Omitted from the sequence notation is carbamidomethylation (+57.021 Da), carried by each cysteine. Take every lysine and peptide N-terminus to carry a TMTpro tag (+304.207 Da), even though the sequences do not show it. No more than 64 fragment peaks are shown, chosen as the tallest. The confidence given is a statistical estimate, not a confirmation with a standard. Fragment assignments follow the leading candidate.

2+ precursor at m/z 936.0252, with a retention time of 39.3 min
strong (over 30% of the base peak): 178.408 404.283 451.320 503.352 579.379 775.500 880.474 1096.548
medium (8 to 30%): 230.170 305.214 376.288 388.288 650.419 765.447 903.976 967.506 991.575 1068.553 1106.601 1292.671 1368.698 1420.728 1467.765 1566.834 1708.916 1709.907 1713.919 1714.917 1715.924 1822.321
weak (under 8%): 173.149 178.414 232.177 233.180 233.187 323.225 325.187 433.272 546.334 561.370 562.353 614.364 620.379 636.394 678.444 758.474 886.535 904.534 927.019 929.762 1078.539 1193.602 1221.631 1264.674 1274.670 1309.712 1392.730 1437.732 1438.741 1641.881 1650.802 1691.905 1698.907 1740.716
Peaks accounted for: 451.320 is y1; 579.379 is y2; 678.444 is y3; 775.500 is y4; 904.534 is y5; 991.575 is y6; 1106.601 is y7; 1221.631 is y8; 1368.698 is y9; 1467.765 is y10; 404.283 is b1; 503.352 is b2; 650.419 is b3; 765.447 is b4; 880.474 is b5; 967.506 is b6; 1096.548 is b7; 1193.602 is b8; 1292.671 is b9; 1420.728 is b10; 561.370 is y2-H2O; 562.353 is y2-NH3; 758.474 is y4-NH3; 886.535 is y5-H2O; 1078.539 is b7-H2O; 1274.670 is b9-H2O; 376.288 is a1; 1068.553 is a7; 1264.674 is a9; 1392.730 is a10; 927.019 is p-H2O²⁺; 325.187 is internal PVQ; 305.214 is intact tag
Interpretation: VVFDDSEPVQK
Match confidence: near certain
Elemental formula: C72[13C]14H137N15[15N]4O26
Share of listed intensity explained: 66%
Backbone bonds with an ion: 10 of 10
Protein match: Ras GTPase-activating protein-binding protein 1 (G3BP1, Q13283)
Protein positions: 383-393
Species: Homo sapiens
Measured neutral mass: 1870.036 Da

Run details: The sample under study is from Homo sapiens. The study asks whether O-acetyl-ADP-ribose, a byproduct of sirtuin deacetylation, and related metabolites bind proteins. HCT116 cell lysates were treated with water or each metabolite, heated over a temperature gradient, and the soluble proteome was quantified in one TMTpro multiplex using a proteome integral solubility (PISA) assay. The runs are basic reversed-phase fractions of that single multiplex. Experimental condition: strain: HCT116; material: cell lysate; extract: soluble fraction after 48-58 °C heat gradient; multiplexed treatments: water control, O-acetyl-ADP-ribose, ADP-ribose, nicotinamide, NAD, AMP (1 mM each). The proteins had been digested by trypsin. The fragmentation method was HCD, and the measurements were made on Orbitrap Fusion Lumos.